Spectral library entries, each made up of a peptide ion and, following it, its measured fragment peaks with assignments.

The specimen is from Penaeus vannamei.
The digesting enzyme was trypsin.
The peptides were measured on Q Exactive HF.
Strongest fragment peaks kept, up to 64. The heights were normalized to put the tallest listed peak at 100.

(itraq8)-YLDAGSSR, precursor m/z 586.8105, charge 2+
101.071 12
110.071 100
112.087 8 immonium R-NH3
136.076 25 immonium Y
139.086 28
141.093 37
143.099 23
145.099 33
145.109 11
147.110 35
149.117 22
153.108 16
156.077 23
157.096 15
158.080 10
158.092 9 y1-NH3
158.108 11
159.103 28
160.088 22
160.114 9
161.110 14
163.097 11
163.110 32
175.119 48 y1
201.182 67
203.183 52
205.190 30
212.103 11
219.192 56
221.194 42
223.200 24
233.130 10
253.079 37
262.151 9 y2
305.208 43
323.218 47
344.673 9 y7-NH3 2+
367.185 14
418.290 9
422.703 15
440.272 19
451.314 69
455.267 15
468.270 48 b1
477.241 75 y5
485.203 14
485.704 16
542.228 10
542.725 13
552.367 12
564.244 11
565.246 13
579.280 9
592.267 13 y6
696.380 24 b3
705.350 20 y7
712.319 11
734.398 9
781.337 8
812.468 8
868.414 65
1024.504 8
1026.516 22
1030.601 8
Match confidence: firm

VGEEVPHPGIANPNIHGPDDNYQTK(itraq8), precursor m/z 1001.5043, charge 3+
110.072 72 immonium H
136.076 15 immonium Y
138.055 21
139.086 15 b2-H2O
141.093 30
143.101 16
145.099 20
147.110 28
157.097 28 b2
163.111 17
166.061 33
168.066 13
171.076 25
175.120 24
187.071 20
201.183 85
203.184 34
204.086 27
205.191 17
207.124 30
212.103 19
219.193 63
221.194 30
223.200 18
235.119 100
259.092 13
260.124 72
286.140 32 b3
305.208 28
316.114 30 int. GEE
323.220 18
362.227 13
387.190 21
397.172 14 b4-H2O
404.275 22
415.182 56 b4
451.315 53 y1
453.245 16 int. PGIAN
486.255 22
552.366 27 y2
606.290 15
629.322 14
654.886 18
687.358 14
739.855 21 y10 2+
748.357 21 b7
901.405 20
901.918 25
902.439 28 b9
914.395 26
940.511 17 y5-NH3
957.523 20 y5
979.030 14
979.526 23
980.012 14
980.484 16
983.496 35
1004.529 26
1128.076 44 y18 2+
1200.597 19 b12
1245.123 13 y20 2+
1284.626 21 y8
1341.654 41 y9
1478.713 16 y10
Match confidence: firm